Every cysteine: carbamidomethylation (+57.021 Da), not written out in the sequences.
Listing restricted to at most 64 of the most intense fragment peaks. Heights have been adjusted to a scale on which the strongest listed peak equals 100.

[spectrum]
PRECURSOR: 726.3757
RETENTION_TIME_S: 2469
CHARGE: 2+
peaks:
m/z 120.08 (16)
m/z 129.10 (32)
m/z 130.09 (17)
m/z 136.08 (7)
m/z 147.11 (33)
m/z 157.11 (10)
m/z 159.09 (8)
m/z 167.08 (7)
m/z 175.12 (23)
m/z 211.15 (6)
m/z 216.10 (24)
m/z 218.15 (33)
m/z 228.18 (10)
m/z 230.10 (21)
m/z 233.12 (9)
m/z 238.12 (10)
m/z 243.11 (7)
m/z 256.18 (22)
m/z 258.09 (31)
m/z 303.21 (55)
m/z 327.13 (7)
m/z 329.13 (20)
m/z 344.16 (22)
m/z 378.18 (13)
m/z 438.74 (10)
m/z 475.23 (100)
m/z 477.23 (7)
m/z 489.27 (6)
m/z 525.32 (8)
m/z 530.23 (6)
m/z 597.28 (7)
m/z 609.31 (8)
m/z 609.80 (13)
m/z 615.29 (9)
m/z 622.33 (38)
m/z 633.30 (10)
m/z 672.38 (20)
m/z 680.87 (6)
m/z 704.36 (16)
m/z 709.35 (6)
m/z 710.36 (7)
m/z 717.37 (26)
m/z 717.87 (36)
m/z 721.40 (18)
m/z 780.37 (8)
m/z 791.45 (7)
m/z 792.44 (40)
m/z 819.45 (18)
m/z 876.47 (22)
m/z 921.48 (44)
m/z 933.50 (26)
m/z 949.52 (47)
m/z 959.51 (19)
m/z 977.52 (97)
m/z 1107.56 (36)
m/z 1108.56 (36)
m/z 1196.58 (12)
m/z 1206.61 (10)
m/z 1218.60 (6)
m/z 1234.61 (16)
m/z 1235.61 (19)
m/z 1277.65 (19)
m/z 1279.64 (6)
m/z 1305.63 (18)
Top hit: RVPATFFGTPCAK
Confidence in the match: 99%
Alternatives: none found
Mods: only the fixed ones
Formula: C66H102N18O17S
Intensity explained: 60%
Bond coverage: 9 of 12
Source protein: Properdin (A0A8P4KNM1)
Neutral mass: 1450.737 Da
Assigned peaks: 475.23 y4 | 977.52 b9 | 949.52 a9 | 717.87 p-NH3 2+ | 147.11 y1 | 218.15 y2 | 129.10 y1-H2O | 258.09 internal PC | 717.37 p-H2O 2+ | 256.18 b2 | 876.47 b8 | 230.10 internal PC-CO | 672.38 b6 | 329.13 internal PCA | 1235.61 b11 M+1 | 959.51 b9-H2O | 1277.65 y12-H2O | 819.45 b7 | 1305.63 b12 | 130.09 y1-NH3 | 120.08 imm F | 1234.61 b11 | 378.18 y3 | 1196.58 y11 | 633.30 y6 | 228.18 a2 | 438.74 b8 2+ | 1206.61 a11 | 615.29 y6-H2O | 525.32 b5 | 780.37 y7 | 791.45 a7 | 489.27 b9 2+

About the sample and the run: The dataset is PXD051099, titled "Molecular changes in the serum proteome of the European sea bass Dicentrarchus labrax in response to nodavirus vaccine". Source species: Dicentrarchus labrax. Conditions of this sample: material: blood serum. Proteins were subjected to digestion with trypsin. Instrument of acquisition: Orbitrap Exploris 480.